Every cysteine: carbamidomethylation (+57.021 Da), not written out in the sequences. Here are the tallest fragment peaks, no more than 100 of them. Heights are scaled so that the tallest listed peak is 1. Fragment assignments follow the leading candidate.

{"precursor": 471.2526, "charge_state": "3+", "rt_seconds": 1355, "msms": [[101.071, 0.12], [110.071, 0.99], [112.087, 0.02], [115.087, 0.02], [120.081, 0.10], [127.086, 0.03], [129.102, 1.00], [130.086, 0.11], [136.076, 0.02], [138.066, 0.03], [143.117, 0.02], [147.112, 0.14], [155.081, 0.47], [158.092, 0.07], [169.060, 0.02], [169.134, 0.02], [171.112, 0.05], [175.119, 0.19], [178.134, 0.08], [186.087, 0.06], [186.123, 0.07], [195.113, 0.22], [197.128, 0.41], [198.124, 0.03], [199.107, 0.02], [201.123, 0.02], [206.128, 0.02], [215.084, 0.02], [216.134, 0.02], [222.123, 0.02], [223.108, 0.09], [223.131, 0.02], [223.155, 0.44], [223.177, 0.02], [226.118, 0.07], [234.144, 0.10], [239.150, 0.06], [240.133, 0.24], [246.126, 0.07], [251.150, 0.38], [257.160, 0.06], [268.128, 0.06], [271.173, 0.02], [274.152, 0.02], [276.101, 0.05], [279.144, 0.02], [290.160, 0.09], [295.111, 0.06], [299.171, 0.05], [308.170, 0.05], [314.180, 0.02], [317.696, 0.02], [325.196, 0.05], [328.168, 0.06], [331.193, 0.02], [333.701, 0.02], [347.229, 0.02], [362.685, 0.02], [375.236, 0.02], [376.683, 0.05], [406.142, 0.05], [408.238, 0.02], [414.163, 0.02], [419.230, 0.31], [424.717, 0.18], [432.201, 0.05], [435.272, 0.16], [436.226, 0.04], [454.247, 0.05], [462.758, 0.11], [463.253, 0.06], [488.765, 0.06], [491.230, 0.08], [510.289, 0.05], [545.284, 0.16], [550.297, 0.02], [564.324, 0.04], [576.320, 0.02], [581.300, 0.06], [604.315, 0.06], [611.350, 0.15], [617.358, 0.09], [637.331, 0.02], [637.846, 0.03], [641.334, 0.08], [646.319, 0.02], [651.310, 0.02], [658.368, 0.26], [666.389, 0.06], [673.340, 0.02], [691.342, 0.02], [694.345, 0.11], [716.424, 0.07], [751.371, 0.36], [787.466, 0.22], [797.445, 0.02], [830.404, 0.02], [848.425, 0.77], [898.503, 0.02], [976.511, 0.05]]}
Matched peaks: {"y1": 175.119, "y3": 435.272, "y4": 550.297, "y5": 637.331, "y6": 694.345, "y7": 751.371, "y8": 848.425, "y8 2+": 424.717, "y9": 976.511, "y9 2+": 488.765, "y11 2+": 581.300, "y12 2+": 637.846, "b2": 251.150, "b3": 308.170, "b4": 436.226, "b5": 564.324, "b6 2+": 331.193, "y1-NH3": 158.092, "y2-NH3": 271.173, "y8-H2O": 830.404, "b3-H2O": 290.160, "b5-NH3 2+": 274.152, "a2": 223.155, "a4": 408.238, "internal PG-CO": 127.086, "internal LG-CO": 143.117, "internal PG": 155.081, "internal LG": 171.112, "internal GQ": 186.087, "internal QK": 257.160, "internal LGQ": 299.171, "internal GQK": 314.180, "internal PGGSD": 414.163, "immonium Q": 101.071, "immonium H": 110.071, "immonium R-NH3": 112.087, "immonium F": 120.081}
Possible peptides:
1) HLGQKPGGSDFLR 0.99
Monoisotopic mass: 1410.7368 Da | Error: -0.6 ppm | Explained intensity: 49% | Bond coverage: 11 of 12 | Protein match: cAMP-regulated phosphoprotein 19 (ARPP19, P56211) | Location: 38-50 | Species: Homo sapiens

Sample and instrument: The biological source of the sample is Homo sapiens. Fragmentation used: HCD.